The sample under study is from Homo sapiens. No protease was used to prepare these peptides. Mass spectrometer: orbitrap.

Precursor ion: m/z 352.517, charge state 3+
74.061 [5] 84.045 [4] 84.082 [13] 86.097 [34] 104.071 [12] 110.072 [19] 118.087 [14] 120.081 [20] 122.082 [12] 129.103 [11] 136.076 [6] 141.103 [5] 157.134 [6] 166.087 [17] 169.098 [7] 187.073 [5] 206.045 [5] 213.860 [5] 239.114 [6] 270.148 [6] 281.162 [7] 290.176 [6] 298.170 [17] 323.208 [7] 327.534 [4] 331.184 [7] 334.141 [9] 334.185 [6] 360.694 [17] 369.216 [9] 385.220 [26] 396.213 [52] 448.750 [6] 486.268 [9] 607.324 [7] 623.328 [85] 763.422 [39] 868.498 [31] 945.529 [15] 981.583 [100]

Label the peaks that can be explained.
m/z 118.087: y1 +V
m/z 385.220: b3 +RLD
m/z 486.268: b4 +T
m/z 623.328: b5 +H
m/z 360.694: b6++ +P
m/z 396.213: b7++ +A
m/z 369.216: y4-CH4SO
m/z 607.324: y6-CH4SO
m/z 331.184: prec-CH4SO+++
m/z 74.061: immonium T
m/z 86.097: immonium L/I
m/z 110.072: immonium H

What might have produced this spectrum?
RLDTHPAM[+15.9949]V
Assignment confidence: firm
Other contenders: -